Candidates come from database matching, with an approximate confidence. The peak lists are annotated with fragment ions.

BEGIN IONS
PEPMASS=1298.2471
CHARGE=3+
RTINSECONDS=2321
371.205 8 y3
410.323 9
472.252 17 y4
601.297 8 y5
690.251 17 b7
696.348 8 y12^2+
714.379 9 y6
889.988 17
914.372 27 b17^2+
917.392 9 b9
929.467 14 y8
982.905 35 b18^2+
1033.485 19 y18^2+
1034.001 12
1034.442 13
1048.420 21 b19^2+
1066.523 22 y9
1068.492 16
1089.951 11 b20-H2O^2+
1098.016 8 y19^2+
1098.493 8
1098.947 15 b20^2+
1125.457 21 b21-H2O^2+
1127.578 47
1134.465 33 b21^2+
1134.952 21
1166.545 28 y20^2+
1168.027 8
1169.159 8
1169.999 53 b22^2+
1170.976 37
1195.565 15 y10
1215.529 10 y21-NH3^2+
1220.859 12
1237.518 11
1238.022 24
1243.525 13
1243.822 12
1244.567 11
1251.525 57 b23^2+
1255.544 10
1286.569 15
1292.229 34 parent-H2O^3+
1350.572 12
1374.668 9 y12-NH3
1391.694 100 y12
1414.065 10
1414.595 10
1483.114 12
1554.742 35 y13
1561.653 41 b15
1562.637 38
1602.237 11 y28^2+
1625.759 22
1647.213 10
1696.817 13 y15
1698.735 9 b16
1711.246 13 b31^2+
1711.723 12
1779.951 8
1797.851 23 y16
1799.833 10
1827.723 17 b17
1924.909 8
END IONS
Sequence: SAEETGDARPETAMDHEHMTAAYPVEHSQLETHSK
Reliability: 99%
Alternatives: none
PTMs: none; Calculated monoisotopic mass: 3891.7064 Da; Mass error: +3.3 ppm; Intensity explained: 63%; Cleavages seen: 18 of 34; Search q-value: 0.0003

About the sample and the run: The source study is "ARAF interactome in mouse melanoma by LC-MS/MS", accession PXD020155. The sample derives from Mus musculus. Experimental condition: strain: NRAS-mutated mouse melanoma cells; material: cultured melanoma cells; medium: HAM F-12 with 10% fetal bovine serum; extract: anti-ARAF immunoprecipitation, on-bead tryptic digest. Protease for the digest: trypsin. Tandem mass spectra were obtained on Q Exactive HF-X by means of HCD fragmentation.